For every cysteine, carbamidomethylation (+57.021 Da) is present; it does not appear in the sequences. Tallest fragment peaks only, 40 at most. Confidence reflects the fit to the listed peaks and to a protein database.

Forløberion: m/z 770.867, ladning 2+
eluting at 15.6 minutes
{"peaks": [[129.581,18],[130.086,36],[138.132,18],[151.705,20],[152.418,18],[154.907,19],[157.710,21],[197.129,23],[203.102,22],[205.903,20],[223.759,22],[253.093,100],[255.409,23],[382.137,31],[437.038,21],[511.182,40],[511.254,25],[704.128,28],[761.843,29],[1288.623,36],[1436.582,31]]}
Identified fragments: 1288.62 -> y11, 253.09 -> b2 +DH, 382.14 -> b3 +E, 511.18 -> b4 +E, 130.09 -> y1-NH3
Top hit: DHEELQAQENTVK, good
Formula: C63H101N19O26 | Explained intensity: 40% | Backbone bonds with an ion: 3 of 12 | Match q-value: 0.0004 | Stretches of unproven order: D1-H2, L5-K13

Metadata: enzyme=trypsin. Tandem mass spectra were obtained by HCD.